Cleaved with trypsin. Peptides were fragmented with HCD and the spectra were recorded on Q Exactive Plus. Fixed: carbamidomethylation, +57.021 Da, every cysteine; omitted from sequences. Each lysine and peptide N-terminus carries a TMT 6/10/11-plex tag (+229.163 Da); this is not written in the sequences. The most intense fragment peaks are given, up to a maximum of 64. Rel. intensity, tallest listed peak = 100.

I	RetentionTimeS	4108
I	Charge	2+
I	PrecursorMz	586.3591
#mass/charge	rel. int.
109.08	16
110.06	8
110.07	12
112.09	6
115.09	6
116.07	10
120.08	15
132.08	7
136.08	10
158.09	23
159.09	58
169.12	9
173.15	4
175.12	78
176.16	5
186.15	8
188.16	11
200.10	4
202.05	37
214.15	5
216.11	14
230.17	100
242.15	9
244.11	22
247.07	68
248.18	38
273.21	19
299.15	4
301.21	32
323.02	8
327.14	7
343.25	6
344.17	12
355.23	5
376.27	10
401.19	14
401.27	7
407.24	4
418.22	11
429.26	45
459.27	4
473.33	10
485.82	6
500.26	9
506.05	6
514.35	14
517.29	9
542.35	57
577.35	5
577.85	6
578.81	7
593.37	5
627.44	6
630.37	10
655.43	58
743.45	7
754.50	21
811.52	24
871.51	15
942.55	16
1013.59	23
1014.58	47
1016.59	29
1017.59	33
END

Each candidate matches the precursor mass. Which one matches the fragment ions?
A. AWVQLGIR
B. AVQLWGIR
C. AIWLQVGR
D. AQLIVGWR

Answer: D
Ion matches (b and y): 3 for A, 3 for B, 4 for C and 12 for D.

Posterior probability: 0.99
Labelled peaks:
175.12: y_1
418.22: y_3
517.29: y_4
630.37: y_5
743.45: y_6
871.51: y_7
301.21: b_1
429.26: b_2
542.35: b_3
655.43: b_4
754.50: b_5
811.52: b_6
158.09: y_1-17
344.17: y_2-17
401.19: y_3-17
500.26: y_4-17
273.21: a_1
401.27: a_2
514.35: a_3
627.44: a_4
577.35: precursor-18^2
577.85: precursor-17^2
214.15: QL-28 internal
216.11: GW-28 internal
242.15: QL internal
244.11: GW internal
355.23: QLI internal
112.09: R-17 immonium
159.09: W immonium
230.17: whole tag